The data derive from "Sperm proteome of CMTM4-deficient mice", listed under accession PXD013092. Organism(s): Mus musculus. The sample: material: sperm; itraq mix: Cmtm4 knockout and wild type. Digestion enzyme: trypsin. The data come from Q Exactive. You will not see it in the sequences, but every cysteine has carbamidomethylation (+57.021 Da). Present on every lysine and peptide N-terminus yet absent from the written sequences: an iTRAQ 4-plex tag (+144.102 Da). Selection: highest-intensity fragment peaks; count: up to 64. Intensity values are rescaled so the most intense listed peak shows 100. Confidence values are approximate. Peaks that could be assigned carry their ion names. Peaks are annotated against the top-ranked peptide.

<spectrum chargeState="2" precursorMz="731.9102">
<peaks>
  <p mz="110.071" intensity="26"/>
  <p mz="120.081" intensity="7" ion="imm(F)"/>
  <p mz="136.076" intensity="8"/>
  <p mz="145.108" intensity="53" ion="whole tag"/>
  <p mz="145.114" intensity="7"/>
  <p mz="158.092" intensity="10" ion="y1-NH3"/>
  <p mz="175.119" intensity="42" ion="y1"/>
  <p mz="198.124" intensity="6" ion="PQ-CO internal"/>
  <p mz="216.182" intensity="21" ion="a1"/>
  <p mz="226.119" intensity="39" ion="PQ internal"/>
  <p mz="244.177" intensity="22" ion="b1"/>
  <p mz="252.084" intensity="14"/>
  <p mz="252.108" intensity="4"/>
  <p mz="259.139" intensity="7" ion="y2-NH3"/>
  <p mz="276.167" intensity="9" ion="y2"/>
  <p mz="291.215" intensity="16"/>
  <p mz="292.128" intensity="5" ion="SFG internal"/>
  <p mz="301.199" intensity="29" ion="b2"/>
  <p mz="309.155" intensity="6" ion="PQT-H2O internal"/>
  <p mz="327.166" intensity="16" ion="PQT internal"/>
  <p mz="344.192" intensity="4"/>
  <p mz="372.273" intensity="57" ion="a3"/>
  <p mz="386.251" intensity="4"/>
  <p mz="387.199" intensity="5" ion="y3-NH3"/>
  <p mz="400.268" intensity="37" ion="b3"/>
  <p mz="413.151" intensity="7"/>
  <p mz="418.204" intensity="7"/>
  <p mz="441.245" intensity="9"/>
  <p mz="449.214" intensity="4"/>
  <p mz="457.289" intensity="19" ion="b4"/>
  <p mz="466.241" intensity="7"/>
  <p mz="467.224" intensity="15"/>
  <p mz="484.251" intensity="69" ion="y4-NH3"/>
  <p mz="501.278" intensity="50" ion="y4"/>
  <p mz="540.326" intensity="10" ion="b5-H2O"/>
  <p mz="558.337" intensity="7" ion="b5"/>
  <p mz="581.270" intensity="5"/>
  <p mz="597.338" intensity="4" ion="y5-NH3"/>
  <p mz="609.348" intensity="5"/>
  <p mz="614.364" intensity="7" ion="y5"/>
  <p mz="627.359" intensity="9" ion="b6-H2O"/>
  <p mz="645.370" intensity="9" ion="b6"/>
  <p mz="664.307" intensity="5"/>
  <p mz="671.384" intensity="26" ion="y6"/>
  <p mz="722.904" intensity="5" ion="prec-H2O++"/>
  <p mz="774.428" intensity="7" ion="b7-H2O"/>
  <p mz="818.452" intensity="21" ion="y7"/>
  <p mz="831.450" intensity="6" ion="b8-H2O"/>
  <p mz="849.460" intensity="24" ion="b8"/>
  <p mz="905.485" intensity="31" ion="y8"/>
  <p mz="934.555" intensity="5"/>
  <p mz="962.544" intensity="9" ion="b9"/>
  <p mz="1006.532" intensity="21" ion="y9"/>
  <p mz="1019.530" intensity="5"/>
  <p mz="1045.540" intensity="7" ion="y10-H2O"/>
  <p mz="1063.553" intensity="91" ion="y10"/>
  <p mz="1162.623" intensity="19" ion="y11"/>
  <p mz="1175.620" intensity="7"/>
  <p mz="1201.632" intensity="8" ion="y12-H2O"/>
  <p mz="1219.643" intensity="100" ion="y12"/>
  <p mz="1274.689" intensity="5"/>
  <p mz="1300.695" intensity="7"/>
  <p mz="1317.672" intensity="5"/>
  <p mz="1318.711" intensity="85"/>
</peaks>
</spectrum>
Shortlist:
1. VGVGTSFGLPQTR	confident, 99%
Theoretical neutral mass: 1461.8062 Da | Share of listed intensity explained: 78% | Bond coverage: 11 of 12 | Protein: Lipopolysaccharide-responsive and beige-like anchor protein (Lrba, Q9ESE1) | Protein positions: 2176-2188 | Organism: Mus musculus | Measured neutral mass: 1461.806 Da